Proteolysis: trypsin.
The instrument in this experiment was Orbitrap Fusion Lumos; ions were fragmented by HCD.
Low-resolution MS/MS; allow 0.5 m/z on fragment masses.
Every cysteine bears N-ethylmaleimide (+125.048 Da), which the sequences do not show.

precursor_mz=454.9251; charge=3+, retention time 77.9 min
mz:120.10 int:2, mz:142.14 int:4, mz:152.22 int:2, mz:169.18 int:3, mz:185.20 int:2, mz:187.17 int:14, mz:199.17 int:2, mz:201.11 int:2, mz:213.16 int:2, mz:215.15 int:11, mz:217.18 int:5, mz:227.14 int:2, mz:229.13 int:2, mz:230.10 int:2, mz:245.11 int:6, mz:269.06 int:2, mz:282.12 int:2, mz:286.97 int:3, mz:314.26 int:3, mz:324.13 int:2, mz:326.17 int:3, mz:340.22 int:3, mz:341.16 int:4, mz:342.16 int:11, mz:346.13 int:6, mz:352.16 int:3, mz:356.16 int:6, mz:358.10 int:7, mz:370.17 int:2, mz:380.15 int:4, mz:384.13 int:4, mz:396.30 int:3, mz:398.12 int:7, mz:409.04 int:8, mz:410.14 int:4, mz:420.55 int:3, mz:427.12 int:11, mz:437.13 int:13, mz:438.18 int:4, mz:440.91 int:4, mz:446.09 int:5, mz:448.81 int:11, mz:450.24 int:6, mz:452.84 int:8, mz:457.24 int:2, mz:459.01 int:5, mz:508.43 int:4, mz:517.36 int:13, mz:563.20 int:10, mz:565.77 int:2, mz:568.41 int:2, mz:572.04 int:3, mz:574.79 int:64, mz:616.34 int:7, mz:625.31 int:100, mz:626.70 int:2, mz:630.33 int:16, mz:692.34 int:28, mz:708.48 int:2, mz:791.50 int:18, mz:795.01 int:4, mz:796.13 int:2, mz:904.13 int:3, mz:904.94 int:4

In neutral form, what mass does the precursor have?
Evaluating 3 × (m/z − 1.00728) gives 1361.753 Da.

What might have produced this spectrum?
  LTDELVELFRK - very high

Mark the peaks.
625.31 = y10^2, 574.79 = y9^2, 692.34 = y5, 791.50 = y6, 187.17 = a2, 517.36 = y8^2, 215.15 = b2, 563.20 = y4, 452.84 = y7^2, 450.24 = y3, 459.01 = b4, 396.30 = y6^2, 120.10 = immonium F

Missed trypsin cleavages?
1 found, after R10.

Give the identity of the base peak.
The m/z 625.31 peak is y10^2, meaning the last 10 residues (TDELVELFRK), charge 2+.